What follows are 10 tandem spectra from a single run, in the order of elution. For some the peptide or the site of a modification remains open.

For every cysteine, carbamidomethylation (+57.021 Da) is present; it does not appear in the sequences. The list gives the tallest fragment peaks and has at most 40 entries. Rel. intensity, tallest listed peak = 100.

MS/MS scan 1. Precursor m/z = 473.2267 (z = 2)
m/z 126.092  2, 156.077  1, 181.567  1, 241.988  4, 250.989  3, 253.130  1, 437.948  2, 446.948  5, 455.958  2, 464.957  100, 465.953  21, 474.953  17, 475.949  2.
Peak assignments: 156.08 y1 +H, 253.13 y2 +P, 126.09 imm K(ac)-NH3
Shortlist:
1. GTNYK[+42.0106]SPH (0.50)

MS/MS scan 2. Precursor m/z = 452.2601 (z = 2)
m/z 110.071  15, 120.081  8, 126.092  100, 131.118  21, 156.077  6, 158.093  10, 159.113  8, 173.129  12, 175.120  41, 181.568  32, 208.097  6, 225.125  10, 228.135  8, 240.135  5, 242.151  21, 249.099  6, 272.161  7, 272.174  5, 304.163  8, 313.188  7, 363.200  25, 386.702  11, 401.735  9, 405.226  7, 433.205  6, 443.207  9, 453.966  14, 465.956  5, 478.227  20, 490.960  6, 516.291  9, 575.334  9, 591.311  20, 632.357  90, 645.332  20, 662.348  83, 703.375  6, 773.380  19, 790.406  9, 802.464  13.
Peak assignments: 175.12 y1 +R, 405.23 y3 +MV, 575.33 y4 +K[+42.0106], 632.36 y5 +G, 802.46 y6 +K[+42.0106], 401.74 y6²⁺, 272.16 b2 +TK[+42.0106], 158.09 y1-NH3, 126.09 imm K(ac)-NH3
Shortlist:
1. TK[+42.0106]GK[+42.0106]MVR (0.90)
Monoisotopic mass: 902.5008 Da; Bonds covered: 5 of 6; Protein match: Pre-mRNA-splicing factor 8 (PRP8, P33334)

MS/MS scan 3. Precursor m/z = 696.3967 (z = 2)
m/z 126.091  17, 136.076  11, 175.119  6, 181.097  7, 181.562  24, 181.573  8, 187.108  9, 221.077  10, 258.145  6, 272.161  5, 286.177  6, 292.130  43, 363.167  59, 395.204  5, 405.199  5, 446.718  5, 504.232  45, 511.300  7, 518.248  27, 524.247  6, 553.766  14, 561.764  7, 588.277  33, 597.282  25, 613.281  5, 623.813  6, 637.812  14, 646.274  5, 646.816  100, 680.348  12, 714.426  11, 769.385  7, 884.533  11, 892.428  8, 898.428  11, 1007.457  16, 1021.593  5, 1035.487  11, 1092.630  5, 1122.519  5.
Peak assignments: 175.12 y1 +R, 714.43 y7, 884.53 y8 +K[+42.0106], 1021.59 y9 +H, 511.30 y9²⁺, 1092.63 y10 +A, 272.16 a2, 126.09 imm K(ac)-NH3
Shortlist:
1. K[+42.0106]EAHK[+42.0106]NAVIAAR (0.40)

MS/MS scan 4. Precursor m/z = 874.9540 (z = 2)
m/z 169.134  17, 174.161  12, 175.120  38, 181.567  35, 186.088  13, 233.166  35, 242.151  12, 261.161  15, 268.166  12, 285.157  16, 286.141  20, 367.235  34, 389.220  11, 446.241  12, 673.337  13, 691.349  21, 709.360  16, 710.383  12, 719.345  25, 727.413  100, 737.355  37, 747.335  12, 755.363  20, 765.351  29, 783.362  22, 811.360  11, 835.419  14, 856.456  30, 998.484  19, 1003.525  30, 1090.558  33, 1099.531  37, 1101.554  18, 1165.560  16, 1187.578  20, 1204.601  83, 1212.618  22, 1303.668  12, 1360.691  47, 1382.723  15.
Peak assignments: 175.12 y1 +R, 727.41 y5, 856.46 y6 +E, 1003.53 y7 +F, 1090.56 y8 +S, 1204.60 y9 +N, 1303.67 y10 +V, 1360.69 y11 +G, 261.16 b2 +FL, 389.22 b3 +Q, 446.24 b4 +G, 710.38 y5-NH3, 1187.58 y9-NH3, 233.17 a2, 186.09 internal QG, 242.15 internal LQ, 268.17 internal PK[+42.0106], 285.16 internal QGV, 286.14 internal K[+42.0106]D
Shortlist:
1. FLQGVNSFEPK[+42.0106]K[+42.0106]DR (0.90)
Monoisotopic mass: 1747.8893 Da; Bonds covered: 9 of 13; Protein match: A-factor-processing enzyme (STE23, Q06010)

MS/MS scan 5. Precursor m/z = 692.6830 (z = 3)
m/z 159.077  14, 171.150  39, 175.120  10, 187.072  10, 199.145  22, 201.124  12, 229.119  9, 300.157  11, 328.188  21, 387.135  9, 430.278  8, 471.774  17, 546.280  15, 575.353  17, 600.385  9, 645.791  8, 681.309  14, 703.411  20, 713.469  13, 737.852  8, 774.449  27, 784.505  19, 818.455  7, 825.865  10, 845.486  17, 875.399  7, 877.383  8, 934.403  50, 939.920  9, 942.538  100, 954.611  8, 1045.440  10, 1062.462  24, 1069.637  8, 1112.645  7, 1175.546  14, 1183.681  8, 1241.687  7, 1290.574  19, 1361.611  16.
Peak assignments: 175.12 y1 +R, 575.35 y5, 703.41 y6 +Q, 774.45 y7 +A, 845.49 y8 +A, 942.54 y9 +P, 471.77 y9²⁺, 1112.65 y10 +K[+42.0106], 1241.69 y11 +E, 187.07 b2 +DA, 159.08 a2
Shortlist:
1. DAEDFSK[+42.0106]EK[+42.0106]PAAQSSLLR (0.85)
Monoisotopic mass: 2075.0171 Da; Bonds covered: 9 of 17; Protein match: Dolichyl-phosphate-mannose--protein mannosyltransferase 2 (PMT2, P31382)

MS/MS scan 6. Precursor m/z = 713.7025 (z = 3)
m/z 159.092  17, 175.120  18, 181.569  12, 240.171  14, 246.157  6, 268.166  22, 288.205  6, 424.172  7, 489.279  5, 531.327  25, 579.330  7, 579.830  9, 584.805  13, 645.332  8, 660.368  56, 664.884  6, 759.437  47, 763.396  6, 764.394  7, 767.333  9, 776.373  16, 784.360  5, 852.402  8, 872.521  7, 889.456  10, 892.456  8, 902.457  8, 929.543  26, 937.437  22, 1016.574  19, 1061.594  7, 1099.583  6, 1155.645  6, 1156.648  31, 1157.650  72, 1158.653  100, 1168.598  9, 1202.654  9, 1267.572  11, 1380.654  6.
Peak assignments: 175.12 y1 +R, 531.33 y4 +SK[+42.0106]V, 660.37 y5 +E, 759.44 y6 +V, 872.52 y7 +L, 929.54 y8 +G, 1016.57 y9 +S, 1202.65 y10 +W, 767.33 b7, 937.44 b8 +K[+42.0106], 1267.57 b11 +WSG, 1380.65 b12 +L, 159.09 imm W
Shortlist:
1. GSDEQHLK[+42.0106]WSGLVESK[+42.0106]VR (0.90)
Monoisotopic mass: 2138.0756 Da; Bonds covered: 9 of 17; Protein match: Poly(A) polymerase (PAP1, P29468)

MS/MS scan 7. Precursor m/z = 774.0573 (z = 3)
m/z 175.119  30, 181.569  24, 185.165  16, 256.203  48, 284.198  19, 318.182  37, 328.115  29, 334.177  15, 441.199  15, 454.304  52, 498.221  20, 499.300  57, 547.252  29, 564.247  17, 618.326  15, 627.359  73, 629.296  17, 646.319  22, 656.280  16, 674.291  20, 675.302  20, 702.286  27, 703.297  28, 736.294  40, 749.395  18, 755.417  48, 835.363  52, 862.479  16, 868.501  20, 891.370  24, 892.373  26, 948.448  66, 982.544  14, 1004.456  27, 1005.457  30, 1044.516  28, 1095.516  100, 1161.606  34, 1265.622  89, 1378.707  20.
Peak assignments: 175.12 y1 +R, 499.30 y4 +PIN, 627.36 y6 +GA, 755.42 y7 +Q, 868.50 y8 +L, 982.54 y9 +N, 564.25 internal PFGFD
Shortlist:
1. FK[+43.0058]NDVPFGFDQNLQGAPINR (0.30)
2. [+43.0058]-FKNDVPFGFDQNLQGAPINR (0.10)
The doubt is over which residue is modified.

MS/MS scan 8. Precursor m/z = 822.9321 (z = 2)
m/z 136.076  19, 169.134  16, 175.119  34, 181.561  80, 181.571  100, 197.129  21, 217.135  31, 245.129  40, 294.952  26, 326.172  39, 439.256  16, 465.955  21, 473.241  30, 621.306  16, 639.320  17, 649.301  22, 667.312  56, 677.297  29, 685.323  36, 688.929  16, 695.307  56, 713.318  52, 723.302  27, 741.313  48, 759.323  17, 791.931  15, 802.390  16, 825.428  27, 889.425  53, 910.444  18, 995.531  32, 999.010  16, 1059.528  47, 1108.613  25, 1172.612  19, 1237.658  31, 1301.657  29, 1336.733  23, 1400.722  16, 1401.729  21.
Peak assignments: 175.12 y1 +R, 802.39 y5, 889.43 y6 +S, 1059.53 y7 +K[+42.0106], 1172.61 y8 +I, 1301.66 y9 +E, 1400.72 y10 +V, 245.13 b2 +FP, 473.24 b4 +VE, 825.43 y6-CH4SO, 995.53 y7-CH4SO, 1108.61 y8-CH4SO, 1237.66 y9-CH4SO, 1336.73 y10-CH4SO, 217.14 a2, 326.17 internal PVE, 439.26 internal PVEI, 136.08 imm Y, 1401.73 y10 13C
Shortlist:
1. FPVEIK[+42.0106]SFYM[+15.9949]K[+42.0106]R (0.90)
Monoisotopic mass: 1643.8382 Da; Bonds covered: 7 of 11; Protein match: Asparagine--tRNA ligase, cytoplasmic (DED81, P38707)

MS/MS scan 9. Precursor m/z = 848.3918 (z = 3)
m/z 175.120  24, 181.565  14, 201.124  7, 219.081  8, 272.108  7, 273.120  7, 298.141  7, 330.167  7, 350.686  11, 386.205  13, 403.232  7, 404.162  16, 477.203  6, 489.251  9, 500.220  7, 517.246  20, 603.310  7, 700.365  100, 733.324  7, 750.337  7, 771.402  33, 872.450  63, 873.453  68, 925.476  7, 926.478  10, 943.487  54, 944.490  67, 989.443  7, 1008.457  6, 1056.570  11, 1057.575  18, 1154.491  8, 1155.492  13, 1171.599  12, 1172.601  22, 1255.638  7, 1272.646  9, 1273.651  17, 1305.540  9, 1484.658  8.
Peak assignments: no assignments
Shortlist: none found

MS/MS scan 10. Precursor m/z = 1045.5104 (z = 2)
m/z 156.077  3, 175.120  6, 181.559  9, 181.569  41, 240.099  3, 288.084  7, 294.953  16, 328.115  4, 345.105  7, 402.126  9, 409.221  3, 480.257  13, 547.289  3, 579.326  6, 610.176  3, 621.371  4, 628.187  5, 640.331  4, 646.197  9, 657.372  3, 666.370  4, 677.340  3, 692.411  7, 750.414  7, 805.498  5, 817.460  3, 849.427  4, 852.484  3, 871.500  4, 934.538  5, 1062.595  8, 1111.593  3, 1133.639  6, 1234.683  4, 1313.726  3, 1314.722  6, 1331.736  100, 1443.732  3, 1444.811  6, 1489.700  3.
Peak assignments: 175.12 y1 +R, 409.22 y3 +YA, 480.26 y4 +A, 579.33 y5 +V, 692.41 y6 +L, 805.50 y7 +L, 934.54 y8 +E, 1062.60 y9 +Q, 1133.64 y10 +A, 1234.68 y11 +T, 1331.74 y12 +P, 666.37 y12²⁺, 1444.81 y13 +I, 646.20 b7, 1313.73 y12-H2O, 657.37 y12-H2O²⁺, 628.19 b7-H2O, 288.08 internal N[+0.9840]GD, 345.11 internal GN[+0.9840]GD, 640.33 internal PTAQEL
Shortlist:
1. DEGGN[+0.9840]GDIPTAQELLVAYAR (0.90)
Monoisotopic mass: 2088.9964 Da; Bonds covered: 12 of 19; Protein match: Large subunit GTPase 1 (LSG1, P53145)

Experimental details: The sample was taken from Saccharomyces cerevisiae. The protease here was trypsin. Instrument = Orbitrap Eclipse; fragmentation = HCD.